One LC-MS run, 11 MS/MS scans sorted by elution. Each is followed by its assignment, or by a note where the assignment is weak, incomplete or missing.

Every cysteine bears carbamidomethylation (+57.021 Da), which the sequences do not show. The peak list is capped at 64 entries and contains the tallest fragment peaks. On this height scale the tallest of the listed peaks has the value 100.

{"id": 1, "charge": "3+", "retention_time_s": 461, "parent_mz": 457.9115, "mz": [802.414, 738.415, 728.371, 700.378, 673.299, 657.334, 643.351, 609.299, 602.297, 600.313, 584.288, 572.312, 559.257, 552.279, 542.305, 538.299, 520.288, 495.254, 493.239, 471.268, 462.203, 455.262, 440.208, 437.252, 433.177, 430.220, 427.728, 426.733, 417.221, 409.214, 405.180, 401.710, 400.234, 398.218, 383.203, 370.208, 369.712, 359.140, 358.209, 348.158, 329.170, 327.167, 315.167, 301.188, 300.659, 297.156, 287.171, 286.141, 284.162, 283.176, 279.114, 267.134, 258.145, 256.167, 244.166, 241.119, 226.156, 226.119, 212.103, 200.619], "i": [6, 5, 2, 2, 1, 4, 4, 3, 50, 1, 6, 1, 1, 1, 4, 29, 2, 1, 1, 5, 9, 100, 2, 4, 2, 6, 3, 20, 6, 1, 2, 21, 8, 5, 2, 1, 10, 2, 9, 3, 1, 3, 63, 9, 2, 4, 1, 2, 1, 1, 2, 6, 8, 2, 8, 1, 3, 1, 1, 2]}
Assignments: y3 +PQR = 400.234, y3^2 = 200.619, y4 +A = 471.268, y5 +A = 542.305, y6 +T = 643.351, b4 = 600.313, b4^2 = 300.659, b5 +G = 657.334, b5^2 = 329.170, b6 +A = 728.371, y3-17 = 383.203, a4 = 572.312, a6 = 700.378
Likeliest peptide: RENK[Lactyl]GATAAPQR as its M+1 isotope
Confidence in the match: 40%
Also possible: other, 60%

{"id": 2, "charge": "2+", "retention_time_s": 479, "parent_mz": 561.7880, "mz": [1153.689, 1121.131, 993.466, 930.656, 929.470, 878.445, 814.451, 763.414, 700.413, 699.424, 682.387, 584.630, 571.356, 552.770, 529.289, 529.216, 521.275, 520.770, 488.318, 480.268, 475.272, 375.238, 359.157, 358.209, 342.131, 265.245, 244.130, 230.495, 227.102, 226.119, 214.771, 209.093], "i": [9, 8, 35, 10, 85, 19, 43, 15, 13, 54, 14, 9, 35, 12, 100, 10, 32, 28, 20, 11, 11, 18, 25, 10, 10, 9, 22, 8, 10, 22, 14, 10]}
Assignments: y2 +K[Lactyl]R = 375.238, y3 +L = 488.318, y5 +QM[Oxidation] = 763.414, y6 +D = 878.445, y7 +D = 993.466, b2 +KD = 244.130, b3 +D = 359.157, y2-17 = 358.209, y4-64 = 571.356, y7-64 = 929.470, b2-18 = 226.119, b2-17 = 227.102, b3-17 = 342.131, precursor-64^2 = 529.289, precursor-17^2 = 552.770
Likeliest peptide: KDDQM[Oxidation]LK[Lactyl]R as its M+1 isotope
Confidence in the match: 90%
Also possible: none

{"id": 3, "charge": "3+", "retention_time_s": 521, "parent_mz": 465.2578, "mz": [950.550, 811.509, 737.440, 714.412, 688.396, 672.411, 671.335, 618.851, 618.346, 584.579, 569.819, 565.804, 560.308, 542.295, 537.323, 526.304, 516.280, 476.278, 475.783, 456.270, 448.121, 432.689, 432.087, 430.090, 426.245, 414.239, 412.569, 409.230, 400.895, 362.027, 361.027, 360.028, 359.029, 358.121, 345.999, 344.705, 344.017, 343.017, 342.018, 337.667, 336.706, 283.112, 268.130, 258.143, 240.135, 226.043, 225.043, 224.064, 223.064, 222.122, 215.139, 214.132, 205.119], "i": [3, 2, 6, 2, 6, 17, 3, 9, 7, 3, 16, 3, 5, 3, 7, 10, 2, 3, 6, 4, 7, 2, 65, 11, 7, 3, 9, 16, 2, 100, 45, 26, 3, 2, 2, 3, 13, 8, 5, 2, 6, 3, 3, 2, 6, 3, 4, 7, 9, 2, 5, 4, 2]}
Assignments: y3 +PHR = 409.230, y3^2 = 205.119, y4 +K = 537.323, y5 +K[Lactyl] = 737.440, y8 +GGV = 950.550, y8^2 = 475.783, y9^2 +T = 526.304, y10^2 +S = 569.819, y11^2 +P = 618.346, y11^3 = 412.569, y11^2 13C = 618.851
Likeliest peptide: SAPSTGGVK[Lactyl]KPHR
Confidence in the match: 40%
Also possible: other, 60%

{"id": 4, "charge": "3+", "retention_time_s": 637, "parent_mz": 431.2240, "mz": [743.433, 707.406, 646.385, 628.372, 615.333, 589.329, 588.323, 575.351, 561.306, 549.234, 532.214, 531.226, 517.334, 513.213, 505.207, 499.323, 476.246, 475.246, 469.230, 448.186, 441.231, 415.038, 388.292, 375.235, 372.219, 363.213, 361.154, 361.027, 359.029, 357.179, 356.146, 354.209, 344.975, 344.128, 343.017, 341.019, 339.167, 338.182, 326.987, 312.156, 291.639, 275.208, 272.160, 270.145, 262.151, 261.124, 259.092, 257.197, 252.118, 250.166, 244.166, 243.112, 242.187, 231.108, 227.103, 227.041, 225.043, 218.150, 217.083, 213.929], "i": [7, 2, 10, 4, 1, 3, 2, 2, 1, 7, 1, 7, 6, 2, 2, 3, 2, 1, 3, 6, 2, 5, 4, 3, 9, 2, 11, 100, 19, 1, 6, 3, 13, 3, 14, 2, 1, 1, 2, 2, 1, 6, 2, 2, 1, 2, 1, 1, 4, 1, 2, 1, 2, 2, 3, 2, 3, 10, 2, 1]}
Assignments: y2 +KK = 275.208, y3 +I = 388.292, y4 +E = 517.334, y5 +E = 646.385, y6 +P = 743.433, y6^2 = 372.219, b2 +K[Lactyl]C = 361.154, b3 +S = 448.186, b4 +T = 549.234, y2-18 = 257.197, y4-18 = 499.323, y4-18^2 = 250.166, y5-18 = 628.372, y6-18^2 = 363.213, b2-17 = 344.128, b4-18 = 531.226, int(PEE) = 356.146, int(PEEI) = 469.230
Likeliest peptide: K[Lactyl]CSTPEEIKK
Confidence in the match: 75%
Also possible: other, 25%

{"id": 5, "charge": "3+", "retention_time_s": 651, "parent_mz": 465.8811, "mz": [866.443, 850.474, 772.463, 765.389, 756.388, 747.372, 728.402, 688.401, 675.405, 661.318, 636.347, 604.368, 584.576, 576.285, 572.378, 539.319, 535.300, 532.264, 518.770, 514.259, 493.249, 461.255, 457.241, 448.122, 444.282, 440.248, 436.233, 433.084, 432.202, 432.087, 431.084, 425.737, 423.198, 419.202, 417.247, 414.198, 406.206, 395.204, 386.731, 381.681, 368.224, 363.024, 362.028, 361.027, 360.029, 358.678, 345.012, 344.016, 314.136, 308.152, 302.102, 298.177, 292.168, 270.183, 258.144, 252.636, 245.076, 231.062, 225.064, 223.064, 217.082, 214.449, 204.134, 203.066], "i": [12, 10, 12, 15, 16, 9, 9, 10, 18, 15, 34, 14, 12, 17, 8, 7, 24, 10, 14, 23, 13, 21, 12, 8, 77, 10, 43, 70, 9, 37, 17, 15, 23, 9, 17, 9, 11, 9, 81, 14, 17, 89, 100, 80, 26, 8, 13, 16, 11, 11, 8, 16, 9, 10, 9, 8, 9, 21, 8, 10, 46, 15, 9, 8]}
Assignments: y3 +PK[Lactyl]K = 444.282, y4 +K = 572.378, y5^2 +Y = 368.224, y6 +D = 850.474, y6^2 = 425.737, y7^2 +A = 461.255, y8^2 +D = 518.770, y9^2 +D = 576.285, b2 +DE = 245.076, a2 = 217.082
Likeliest peptide: DEDDADYKPK[Lactyl]K
Confidence in the match: 60%
Also possible: DEDDADYKPKK[Lactyl], 10%; other, 30%

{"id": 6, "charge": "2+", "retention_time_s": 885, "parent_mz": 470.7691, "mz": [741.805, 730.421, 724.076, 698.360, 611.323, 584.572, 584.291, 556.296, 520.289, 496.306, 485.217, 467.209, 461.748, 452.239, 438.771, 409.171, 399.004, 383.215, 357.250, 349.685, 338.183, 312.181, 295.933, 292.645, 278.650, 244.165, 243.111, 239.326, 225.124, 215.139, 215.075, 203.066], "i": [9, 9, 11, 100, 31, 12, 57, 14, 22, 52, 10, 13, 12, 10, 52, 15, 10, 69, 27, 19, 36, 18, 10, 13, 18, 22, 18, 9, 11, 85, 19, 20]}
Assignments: y3 +PIK = 357.250, b2 +HK[Lactyl] = 338.183, b3 +M[Oxidation] = 485.217, b4 +V = 584.291, b4^2 = 292.645, b3-18 = 467.209, b4-64 = 520.289, b6-64 = 730.421, a4 = 556.296, precursor-64^2 = 438.771
Likeliest peptide: HK[Lactyl]M[Oxidation]VPIK
Confidence in the match: 70%
Also possible: other, 30%

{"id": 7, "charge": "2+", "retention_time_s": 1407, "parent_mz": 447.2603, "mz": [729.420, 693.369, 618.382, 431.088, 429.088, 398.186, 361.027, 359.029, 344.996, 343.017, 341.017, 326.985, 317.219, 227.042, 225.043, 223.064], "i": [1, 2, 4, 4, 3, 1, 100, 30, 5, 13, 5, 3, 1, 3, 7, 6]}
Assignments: y3 +GIK = 317.219, y5 +TK[Lactyl] = 618.382, y6-17 = 729.420
Likeliest peptide: FQTK[Lactyl]GIK
Confidence in the match: 35%
Also possible: other, 65%

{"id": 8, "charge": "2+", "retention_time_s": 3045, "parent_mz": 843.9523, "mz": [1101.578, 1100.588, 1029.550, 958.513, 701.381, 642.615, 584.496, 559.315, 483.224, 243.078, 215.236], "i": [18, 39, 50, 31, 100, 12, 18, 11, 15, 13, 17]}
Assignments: y5 = 701.381, y8 +GTV = 958.513, y9 +A = 1029.550, y10 +A = 1100.588
Likeliest peptide: ISDTGLAAGTVPEK[Lactyl]QK
Confidence in the match: 35%
Also possible: other, 65%

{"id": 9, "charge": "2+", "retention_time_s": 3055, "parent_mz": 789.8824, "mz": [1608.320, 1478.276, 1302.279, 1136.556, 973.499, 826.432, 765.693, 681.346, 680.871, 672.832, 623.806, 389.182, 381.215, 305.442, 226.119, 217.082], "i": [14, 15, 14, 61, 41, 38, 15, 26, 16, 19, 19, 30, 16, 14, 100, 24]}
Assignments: y3 +YAK = 381.215, y7 = 826.432, y8 +F = 973.499, y9 +Y = 1136.556, y11^2 +PQ = 681.346, b2 +SE = 217.082, y10-18^2 = 623.806, y11-17^2 = 672.832, int(PQ) = 226.119, int(PQY) = 389.182
Likeliest peptide: SEPQYFSSAK[Lactyl]YAK as its M+1 isotope
Confidence in the match: 40%
Also possible: other, 60%

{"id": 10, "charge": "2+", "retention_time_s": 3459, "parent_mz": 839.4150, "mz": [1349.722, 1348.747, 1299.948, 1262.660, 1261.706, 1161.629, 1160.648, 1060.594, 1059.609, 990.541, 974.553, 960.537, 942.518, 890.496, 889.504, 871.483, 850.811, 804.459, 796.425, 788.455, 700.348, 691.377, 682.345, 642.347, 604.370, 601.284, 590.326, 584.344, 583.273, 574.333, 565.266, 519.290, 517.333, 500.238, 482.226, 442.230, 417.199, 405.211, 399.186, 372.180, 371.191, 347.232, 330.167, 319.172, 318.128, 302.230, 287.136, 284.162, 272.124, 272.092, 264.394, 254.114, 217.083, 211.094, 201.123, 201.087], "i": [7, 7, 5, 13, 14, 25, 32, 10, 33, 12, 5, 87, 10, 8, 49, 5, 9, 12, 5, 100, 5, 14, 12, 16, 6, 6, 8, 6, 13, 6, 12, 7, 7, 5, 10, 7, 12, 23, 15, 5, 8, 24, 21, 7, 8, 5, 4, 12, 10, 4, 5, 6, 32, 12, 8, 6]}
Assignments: y3 +SGR = 319.172, y4 +K[Lactyl] = 519.290, y5 +A = 590.326, y6 +T = 691.377, y7 +L = 804.459, y8 +W = 990.541, y11 +TGN = 1262.660, y12^2 +T = 682.345, b2 +AE = 201.087, a3 = 287.136
Likeliest peptide: AENTTGNWLTAK[Lactyl]SGR
Confidence in the match: 40%
Also possible: other, 60%

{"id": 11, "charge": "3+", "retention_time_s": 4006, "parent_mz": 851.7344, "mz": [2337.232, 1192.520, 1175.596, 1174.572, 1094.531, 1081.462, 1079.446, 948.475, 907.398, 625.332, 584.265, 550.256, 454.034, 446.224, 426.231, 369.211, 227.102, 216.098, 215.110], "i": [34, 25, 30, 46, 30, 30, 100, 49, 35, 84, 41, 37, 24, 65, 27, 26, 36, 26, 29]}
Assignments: y4 = 446.224, y9 = 907.398, y11 +GD = 1079.446, y12 +I = 1192.520, b3 +APK[Lactyl] = 369.211, b5 +QQ = 625.332, b8 +PPE = 948.475, b10 +PE = 1174.572, int(PE) = 227.102, int(PK[Lactyl]Q) = 426.231
Likeliest peptide: APK[Lactyl]QQPPEPEWIGDGESTSPSDK as its M+1 isotope
Confidence in the match: 40%
Also possible: other, 60%

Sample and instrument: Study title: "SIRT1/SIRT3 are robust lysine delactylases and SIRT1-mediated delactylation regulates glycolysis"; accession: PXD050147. Source organism: Homo sapiens. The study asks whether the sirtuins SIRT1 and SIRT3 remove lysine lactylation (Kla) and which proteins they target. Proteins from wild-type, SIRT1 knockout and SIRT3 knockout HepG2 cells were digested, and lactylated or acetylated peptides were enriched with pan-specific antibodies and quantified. Conditions of this sample: strain: HepG2; material: cells; health: hepatoblastoma; genotype: SIRT1 knockout; extract: lysine lactylation peptide enrichment (pan anti-Kla). Protease: trypsin. Spectra were recorded on Q Exactive HF using HCD fragmentation.